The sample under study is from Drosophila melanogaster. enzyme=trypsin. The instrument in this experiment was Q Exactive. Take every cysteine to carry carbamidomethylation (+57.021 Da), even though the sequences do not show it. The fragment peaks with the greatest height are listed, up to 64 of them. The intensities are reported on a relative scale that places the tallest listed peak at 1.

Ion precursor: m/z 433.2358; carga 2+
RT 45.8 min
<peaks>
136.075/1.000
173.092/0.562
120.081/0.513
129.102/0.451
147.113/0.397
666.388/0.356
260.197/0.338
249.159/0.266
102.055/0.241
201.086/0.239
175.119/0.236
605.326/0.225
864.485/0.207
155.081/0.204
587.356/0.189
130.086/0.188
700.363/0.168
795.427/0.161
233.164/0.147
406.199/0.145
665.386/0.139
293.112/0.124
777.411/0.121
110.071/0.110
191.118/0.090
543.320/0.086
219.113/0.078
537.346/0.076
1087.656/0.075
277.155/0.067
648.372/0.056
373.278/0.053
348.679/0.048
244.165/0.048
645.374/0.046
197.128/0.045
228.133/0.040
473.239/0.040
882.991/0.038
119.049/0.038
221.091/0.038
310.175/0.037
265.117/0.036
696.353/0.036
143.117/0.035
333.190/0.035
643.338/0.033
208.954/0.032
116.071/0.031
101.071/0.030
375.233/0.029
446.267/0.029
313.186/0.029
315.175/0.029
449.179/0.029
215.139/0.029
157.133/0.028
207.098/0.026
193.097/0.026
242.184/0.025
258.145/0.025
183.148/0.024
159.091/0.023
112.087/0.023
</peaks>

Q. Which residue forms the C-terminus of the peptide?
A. Lysine, i.e. K.

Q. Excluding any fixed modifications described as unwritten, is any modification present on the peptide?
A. No modification to report.

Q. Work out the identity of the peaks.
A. 147.113: y1 | 260.197: y2 | 373.278: y3 | 665.386: y5 | 201.086: b2 | 129.102: y1-H2O | 130.086: y1-NH3 | 173.092: a2 | 406.199: int(EYL) | 102.055: E immonium | 136.075: Y immonium

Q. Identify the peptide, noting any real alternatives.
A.
1. AEEYLLK: very likely

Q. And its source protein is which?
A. Armadillo repeat-containing protein gudu (gudu, Q9VM21), residues 659 to 665.

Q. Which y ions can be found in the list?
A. y1, y2, y3 and y5.